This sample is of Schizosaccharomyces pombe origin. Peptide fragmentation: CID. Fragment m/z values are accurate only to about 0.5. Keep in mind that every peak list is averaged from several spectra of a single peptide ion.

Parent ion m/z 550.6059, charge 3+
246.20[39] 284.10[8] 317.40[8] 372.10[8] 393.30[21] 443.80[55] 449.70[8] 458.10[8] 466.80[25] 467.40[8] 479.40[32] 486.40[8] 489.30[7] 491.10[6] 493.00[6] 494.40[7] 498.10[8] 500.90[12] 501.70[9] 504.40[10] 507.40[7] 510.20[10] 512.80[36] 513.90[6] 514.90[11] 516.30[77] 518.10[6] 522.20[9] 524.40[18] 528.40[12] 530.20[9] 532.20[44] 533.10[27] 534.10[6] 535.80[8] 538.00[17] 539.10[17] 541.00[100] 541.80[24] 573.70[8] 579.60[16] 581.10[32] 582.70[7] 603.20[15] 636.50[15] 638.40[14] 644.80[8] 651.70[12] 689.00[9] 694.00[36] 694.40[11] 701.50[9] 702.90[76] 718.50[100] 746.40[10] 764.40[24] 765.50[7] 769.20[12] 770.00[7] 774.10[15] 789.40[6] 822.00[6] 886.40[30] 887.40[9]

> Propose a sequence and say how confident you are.
LTFQHHPADVEEAR (prob. 99%)

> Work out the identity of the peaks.
246.20 y2+
443.80 y8++
466.80 b8++
479.40 y12+++
504.40 y4+
524.40 b9++
581.10 y10++
603.20 y5+
638.40 b11++
644.80 y11++
694.00 b12-H2O++
702.90 b12++
718.50 y12++ or y6+
746.40 b6-H2O+
764.40 b6+
765.50 b6+ isotope
769.20 y13++
789.40 y7+
886.40 y8+
887.40 y8+ isotope

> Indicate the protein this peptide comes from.
Protein phosphatase 2C homolog 4 (ptc4, O14156), residues 232 to 245.

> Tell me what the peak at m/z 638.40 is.
mz=638.40; ion=b11++; description=the first 11 residues (LTFQHHPADVE), charge 2+